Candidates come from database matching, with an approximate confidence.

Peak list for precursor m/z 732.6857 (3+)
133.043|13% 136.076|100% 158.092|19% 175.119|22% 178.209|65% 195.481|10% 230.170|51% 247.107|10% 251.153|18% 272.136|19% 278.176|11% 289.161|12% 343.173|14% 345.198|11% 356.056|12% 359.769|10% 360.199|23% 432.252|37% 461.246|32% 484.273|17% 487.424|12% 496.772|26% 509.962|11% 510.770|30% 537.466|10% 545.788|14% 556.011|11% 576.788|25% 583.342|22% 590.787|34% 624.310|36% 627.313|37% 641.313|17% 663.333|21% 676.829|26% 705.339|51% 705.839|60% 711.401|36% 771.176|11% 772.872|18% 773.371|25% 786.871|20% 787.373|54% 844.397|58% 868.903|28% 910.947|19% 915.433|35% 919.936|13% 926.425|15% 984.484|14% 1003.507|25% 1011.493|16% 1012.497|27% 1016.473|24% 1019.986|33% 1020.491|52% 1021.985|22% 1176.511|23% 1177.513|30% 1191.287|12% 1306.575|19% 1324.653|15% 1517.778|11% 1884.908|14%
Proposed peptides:
1) (tmt)-DRVQYEC(cam)TAGYYTAGGR (0.99)
Error: +3.8 ppm; Share of listed intensity explained: 59%; Cleavages seen: 12 of 16; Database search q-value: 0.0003; Protein: Sushi domain-containing protein (F13B, A0ABI7W620); Location: 174-190; Precursor neutral mass: 2195.035 Da; Order taken from the database: V3-E6
Ions assigned: imm. C(cam) at 133.043 | imm. Y at 136.076 | y1-NH3 at 158.092 | y1 at 175.119 | intact tag at 230.170 | b2²⁺ at 251.153 | y3-NH3 at 272.136 | y3 at 289.161 | y4-NH3 at 343.173 | b1 at 345.198 | y4 at 360.199 | y5 at 461.246 | b2-NH3 at 484.273 | b6²⁺ at 510.770 | b3-NH3 at 583.342 | b7²⁺ at 590.787 | y6 at 624.310 | b8²⁺ at 641.313 | b9²⁺ at 676.829 | b10²⁺ at 705.339 | b10²⁺ M+1 at 705.839 | b4-NH3 at 711.401 | b11²⁺ at 786.871 | y7 at 787.373 | y8 at 844.397 | y9 at 915.433 | y16²⁺ at 926.425 | b6-NH3 at 1003.507 | y10 at 1016.473 | y11 at 1176.511 | y11 M+1 at 1177.513

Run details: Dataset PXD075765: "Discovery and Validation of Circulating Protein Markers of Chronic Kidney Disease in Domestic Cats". Sampled organism(s): Felis catus. Peptides were produced with trypsin as the protease. Acquisition instrument: Orbitrap Fusion Lumos.